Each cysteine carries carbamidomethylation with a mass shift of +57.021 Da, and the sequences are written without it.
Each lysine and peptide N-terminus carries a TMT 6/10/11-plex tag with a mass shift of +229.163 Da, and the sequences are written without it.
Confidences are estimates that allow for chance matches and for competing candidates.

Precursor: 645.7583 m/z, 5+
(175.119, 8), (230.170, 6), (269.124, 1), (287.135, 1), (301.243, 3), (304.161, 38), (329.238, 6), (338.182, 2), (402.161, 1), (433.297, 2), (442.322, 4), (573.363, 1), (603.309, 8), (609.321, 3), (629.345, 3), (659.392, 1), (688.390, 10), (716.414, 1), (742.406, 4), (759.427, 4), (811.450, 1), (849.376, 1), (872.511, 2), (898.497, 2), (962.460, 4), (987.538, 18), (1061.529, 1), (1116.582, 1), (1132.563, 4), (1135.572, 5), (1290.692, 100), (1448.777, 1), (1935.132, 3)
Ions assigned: 433.297 (y2+ +GK), 659.392 (y4+ +PE), 716.414 (y5+ +G), 629.345 (b4+), 811.450 (b6-H2O+), 230.170 (tag ion)
Call: ANVDISAPKVDTNAPDLSLEGPEGK, 0.60
Neutral mass: 3223.755 Da

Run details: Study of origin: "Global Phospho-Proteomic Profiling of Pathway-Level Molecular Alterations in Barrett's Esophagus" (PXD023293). Biological source: Homo sapiens. The sample: material: esophageal biopsy; multiplexed: Barrett's esophagus, paired adjacent normal and non-Barrett's control biopsies. The digest was prepared with trypsin. Instrument: Q Exactive HF-X. Fragments with a clear isotope pattern were recalculated as singly charged ions.